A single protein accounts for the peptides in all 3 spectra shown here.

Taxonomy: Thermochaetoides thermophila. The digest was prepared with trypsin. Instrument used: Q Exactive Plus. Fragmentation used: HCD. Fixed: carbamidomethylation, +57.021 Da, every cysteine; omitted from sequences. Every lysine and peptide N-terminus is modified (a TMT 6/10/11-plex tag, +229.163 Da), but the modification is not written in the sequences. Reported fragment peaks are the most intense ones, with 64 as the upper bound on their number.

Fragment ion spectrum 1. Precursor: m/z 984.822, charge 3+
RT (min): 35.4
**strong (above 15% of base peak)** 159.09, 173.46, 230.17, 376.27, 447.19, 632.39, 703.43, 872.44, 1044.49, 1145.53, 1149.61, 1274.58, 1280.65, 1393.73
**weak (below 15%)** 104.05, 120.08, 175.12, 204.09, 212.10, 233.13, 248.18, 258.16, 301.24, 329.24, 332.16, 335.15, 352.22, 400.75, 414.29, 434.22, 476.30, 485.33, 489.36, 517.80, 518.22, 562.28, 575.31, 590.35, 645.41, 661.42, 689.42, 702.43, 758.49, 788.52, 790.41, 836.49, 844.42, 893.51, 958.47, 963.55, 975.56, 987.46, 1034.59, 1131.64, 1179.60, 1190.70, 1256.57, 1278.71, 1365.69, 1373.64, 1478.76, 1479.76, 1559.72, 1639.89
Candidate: ALAFAPYADMLWVETGDPNVQVCR, secure
Matched peaks:
175.12: y1+
335.15: y2+
434.22: y3+
562.28: y4+
872.44: y7+
987.46: y8+
1044.49: y9+
1145.53: y10+
1274.58: y11+
1373.64: y12+
1559.72: y13+
414.29: b2+
485.33: b3+
632.39: b4+
703.43: b5+
963.55: b7+
1034.59: b8+
1149.61: b9+
1280.65: b10+
1393.73: b11+
1256.57: y11-H2O+
212.10: int. PN
332.16: int. APY
447.19: int. PYAD
104.05: immonium M
120.08: immonium F
159.09: immonium W
230.17: tag ion

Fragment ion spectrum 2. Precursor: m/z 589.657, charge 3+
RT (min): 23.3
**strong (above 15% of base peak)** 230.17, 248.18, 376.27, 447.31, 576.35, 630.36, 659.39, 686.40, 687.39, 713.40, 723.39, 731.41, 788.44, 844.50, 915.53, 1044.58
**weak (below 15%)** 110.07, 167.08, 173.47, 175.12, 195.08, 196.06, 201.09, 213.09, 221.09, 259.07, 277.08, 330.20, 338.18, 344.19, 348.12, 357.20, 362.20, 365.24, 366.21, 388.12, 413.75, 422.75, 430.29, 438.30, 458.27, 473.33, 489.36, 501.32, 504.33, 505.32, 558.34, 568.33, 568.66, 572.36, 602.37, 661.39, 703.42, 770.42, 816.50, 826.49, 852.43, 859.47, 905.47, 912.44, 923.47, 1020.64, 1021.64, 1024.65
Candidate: SIAETLAEM[+15.9949]EAK, secure
Matched peaks:
376.27: y1+
447.31: y2+
576.35: y3+
723.39: y4+
362.20: y4++
852.43: y5+
923.47: y6+
430.29: b2+
501.32: b3+
630.36: b4+
731.41: b5+
844.50: b6+
915.53: b7+
1044.58: b8+
558.34: y3-H2O+
659.39: y4-CH4SO+
330.20: y4-CH4SO++
788.44: y5-CH4SO+
859.47: y6-CH4SO+
713.40: b5-H2O+
826.49: b6-H2O+
473.33: a3+
602.37: a4+
703.42: a5+
816.50: a6+
568.33: precursor-CH4SO+++
201.09: int. AE
259.07: int. EM[+15.9949]-H2O
277.08: int. EM[+15.9949]
348.12: int. AEM[+15.9949]
230.17: tag ion
568.66: precursor-CH4SO+++ iso1

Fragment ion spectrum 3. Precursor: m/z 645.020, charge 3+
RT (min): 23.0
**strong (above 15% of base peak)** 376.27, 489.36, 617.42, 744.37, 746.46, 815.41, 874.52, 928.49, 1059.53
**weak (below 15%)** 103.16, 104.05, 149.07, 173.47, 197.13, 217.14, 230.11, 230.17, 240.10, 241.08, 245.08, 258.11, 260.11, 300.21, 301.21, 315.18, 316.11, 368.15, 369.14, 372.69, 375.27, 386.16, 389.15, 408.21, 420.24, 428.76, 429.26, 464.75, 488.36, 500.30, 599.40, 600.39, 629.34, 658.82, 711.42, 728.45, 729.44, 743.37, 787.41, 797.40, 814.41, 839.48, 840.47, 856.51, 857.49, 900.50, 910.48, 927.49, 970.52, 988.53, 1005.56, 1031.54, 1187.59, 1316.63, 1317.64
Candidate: AGAAEDALMQEQIK, secure
Matched peaks:
376.27: y1+
489.36: y2+
617.42: y3+
746.46: y4+
874.52: y5+
1005.56: y6+
301.21: b1+
429.26: b3+
500.30: b4+
629.34: b5+
744.37: b6+
815.41: b7+
928.49: b8+
1059.53: b9+
1187.59: b10+
1316.63: b11+
599.40: y3-H2O+
600.39: y3-NH3+
728.45: y4-H2O+
729.44: y4-NH3+
856.51: y5-H2O+
857.49: y5-NH3+
428.76: y5-H2O++
988.53: y6-NH3+
797.40: b7-H2O+
910.48: b8-H2O+
787.41: a7+
900.50: a8+
1031.54: a9+
230.11: int. QE-CO
240.10: int. QE-H2O
245.08: int. ED
258.11: int. QE
260.11: int. MQ
316.11: int. AED
368.15: int. QEQ-H2O
386.16: int. QEQ
389.15: int. MQE
104.05: immonium M
230.17: tag ion
1317.64: b11+ iso1

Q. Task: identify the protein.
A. Isocitrate lyase (CTHT_0010800, G0S0P9, Chaetomium thermophilum).

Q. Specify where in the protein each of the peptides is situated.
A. AGAAEDALMQEQIK (29-42), SIAETLAEMEAK (300-311), ALAFAPYADMLWVETGDPNVQVCR (410-433).

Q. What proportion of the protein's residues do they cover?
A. That is 50 of 566 residues, so 9%.